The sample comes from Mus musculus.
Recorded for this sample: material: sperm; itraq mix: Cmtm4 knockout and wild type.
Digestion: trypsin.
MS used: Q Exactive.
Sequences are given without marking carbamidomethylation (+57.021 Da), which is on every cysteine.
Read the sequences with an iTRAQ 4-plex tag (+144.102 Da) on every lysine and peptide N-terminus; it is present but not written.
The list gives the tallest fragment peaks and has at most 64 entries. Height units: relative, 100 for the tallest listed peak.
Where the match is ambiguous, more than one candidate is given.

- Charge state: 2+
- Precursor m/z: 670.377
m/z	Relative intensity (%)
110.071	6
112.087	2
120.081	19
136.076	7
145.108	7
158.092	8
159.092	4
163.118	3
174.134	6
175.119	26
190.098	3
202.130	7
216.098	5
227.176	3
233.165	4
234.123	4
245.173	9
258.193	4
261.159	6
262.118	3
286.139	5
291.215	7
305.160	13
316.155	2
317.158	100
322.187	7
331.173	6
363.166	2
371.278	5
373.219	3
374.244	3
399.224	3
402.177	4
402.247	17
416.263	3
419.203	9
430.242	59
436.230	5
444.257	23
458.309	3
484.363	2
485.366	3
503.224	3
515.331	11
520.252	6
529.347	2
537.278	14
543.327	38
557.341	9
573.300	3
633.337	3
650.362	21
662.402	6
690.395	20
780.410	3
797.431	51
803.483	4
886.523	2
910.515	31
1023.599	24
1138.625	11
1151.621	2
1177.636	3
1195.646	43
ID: GDLLFLTNFR
Confidence: 0.99
Other contenders: none in contention
Bond coverage: 9 of 9
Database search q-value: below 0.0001
Taxon: Mus musculus
Precursor neutral mass: 1338.739 Da
Fragment ions: 317.158 b2 | 430.242 b3 | 797.431 y6 | 543.327 b4 | 910.515 y7 | 175.119 y1 | 1023.599 y8 | 650.362 y5 | 690.395 b5 | 120.081 imm(F) | 402.247 a3 | 537.278 y4 | 305.160 y2-NH3 | 1138.625 y9 | 515.331 a4 | 419.203 y3-NH3 | 158.092 y1-NH3 | 145.108 tag ion | 202.130 b1 | 322.187 y2 | 261.159 int(LF) | 174.134 a1 | 520.252 y4-NH3 | 662.402 a5 | 436.230 y3 | 216.098 int(TN) | 234.123 int(NF-CO) | 233.165 int(LF-CO) | 803.483 b6 | 780.410 y6-NH3 | 633.337 y5-NH3 | 262.118 int(NF) | 227.176 int(LL) | 374.244 int(LLF) | 112.087 imm(R-NH3) | 363.166 int(TNF) | 886.523 b7-H2O